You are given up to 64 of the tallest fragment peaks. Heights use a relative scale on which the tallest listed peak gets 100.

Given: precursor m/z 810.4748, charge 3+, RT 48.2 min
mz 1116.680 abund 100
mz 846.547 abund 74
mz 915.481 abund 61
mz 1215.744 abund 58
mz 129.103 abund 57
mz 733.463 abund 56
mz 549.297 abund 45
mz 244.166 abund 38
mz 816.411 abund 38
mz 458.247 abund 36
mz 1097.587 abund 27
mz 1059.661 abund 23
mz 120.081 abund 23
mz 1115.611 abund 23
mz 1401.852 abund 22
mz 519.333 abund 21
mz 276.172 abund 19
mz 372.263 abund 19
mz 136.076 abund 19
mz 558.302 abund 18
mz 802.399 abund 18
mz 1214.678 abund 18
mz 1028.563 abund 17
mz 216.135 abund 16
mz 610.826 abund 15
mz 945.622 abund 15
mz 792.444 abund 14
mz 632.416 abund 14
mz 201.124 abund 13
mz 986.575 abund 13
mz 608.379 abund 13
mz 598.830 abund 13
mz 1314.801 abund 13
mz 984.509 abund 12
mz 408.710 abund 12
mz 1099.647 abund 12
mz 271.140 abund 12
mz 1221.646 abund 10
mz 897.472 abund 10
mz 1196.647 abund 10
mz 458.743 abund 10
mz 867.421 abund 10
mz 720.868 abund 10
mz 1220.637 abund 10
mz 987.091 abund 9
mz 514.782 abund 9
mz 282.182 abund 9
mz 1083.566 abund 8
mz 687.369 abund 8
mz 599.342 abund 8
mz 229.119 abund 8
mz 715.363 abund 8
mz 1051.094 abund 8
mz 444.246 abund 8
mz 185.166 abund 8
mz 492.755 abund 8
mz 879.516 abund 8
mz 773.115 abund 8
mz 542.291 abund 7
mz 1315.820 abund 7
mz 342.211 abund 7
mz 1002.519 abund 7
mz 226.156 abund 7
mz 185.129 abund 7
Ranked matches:
#1 ISKETGAEVISVVGNVITIFKPK [99%]
PTMs: none
Formula: C111H189N27O33
Share of listed intensity explained: 80%
Bond coverage: 18 of 22
Organism: Methanococcus maripaludis
Measured neutral mass: 2428.403 Da
Peak assignments:
y10: 1116.680
y7: 846.547
b9: 915.481
y11: 1215.744
y1-H2O: 129.103
y6: 733.463
b11-H2O++: 549.297
y2: 244.166
b8: 816.411
b9++: 458.247
b11-H2O: 1097.587
y9: 1059.661
imm. F: 120.081
b11: 1115.611
y13: 1401.852
y4: 519.333
FK internal: 276.172
y3: 372.263
b11++: 558.302
b12: 1214.678
b10: 1028.563
SK internal: 216.135
y8: 945.622
b16++: 792.444
y5: 632.416
b2: 201.124
y19++: 986.575
y11++: 608.379
b12-H2O++: 598.830
b8++: 408.710
y10-NH3: 1099.647
VGN internal: 271.140
b9-H2O: 897.472
b12-H2O: 1196.647
b10++: 514.782
b7: 687.369
EV internal: 229.119
y20++: 1051.094
y2-H2O: 226.156

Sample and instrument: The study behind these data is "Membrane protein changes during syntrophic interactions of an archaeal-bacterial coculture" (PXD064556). The study covers Nitratidesulfovibrio vulgaris str. Hildenborough and Methanococcus maripaludis S2. Experimental condition: treatment: monoculture; material: whole cells; medium: CCMA medium, anaerobic, 37 °C; time: stationary phase. Cleavage enzyme: trypsin. The fragmentation method was HCD, and the measurements were made on Orbitrap Exploris 480.